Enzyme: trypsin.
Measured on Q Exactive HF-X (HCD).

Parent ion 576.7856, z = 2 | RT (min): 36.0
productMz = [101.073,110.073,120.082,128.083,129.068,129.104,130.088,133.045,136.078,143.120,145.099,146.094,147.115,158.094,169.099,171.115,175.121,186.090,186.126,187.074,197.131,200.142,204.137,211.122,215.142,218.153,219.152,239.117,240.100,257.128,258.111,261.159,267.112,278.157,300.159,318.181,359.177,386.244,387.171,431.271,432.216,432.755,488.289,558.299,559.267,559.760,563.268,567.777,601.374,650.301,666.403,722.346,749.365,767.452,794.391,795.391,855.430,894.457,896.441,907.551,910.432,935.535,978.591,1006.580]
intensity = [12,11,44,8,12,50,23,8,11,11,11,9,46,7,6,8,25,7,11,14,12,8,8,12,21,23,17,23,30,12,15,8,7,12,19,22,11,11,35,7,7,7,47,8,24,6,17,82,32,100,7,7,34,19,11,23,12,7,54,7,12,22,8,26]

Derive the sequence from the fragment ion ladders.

The neutral mass calculated from the precursor m/z 576.7856 and charge 2+ is 1151.557 Da.

Beginning at water plus a proton (19.018), read the y ions from the C-terminus:
y1 175.121: +156.103 = R
y(n) 563.268: +388.147 = an unread stretch
y(n) 650.301: +87.033 = S
y(n) 749.365: +99.064 = V
y(n) 896.441: +147.076 = F
The gap from the last y ion to the whole peptide (MH+) is 256.12, which corresponds to tentatively Q + Q

Together the steps give <gap 256.12>FVS<gap 388.147>R, with each open stretch written as its mass.

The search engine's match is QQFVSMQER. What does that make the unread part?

Gap 256.12 -> QQ (256.117)
Gap 388.147 -> MQE (388.142)
The peptide's calculated mass is 1151.539 Da.

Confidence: 99%
Fragment matches: y1 175.121; y4 563.268; y5 650.301; y6 749.365; y7 896.441; b2 257.128; y1-NH3 158.094; b2-H2O 239.117; b2-NH3 240.100; b3-NH3 387.171; a1 101.073; precursor-H2O²⁺ 567.777; immonium F 120.082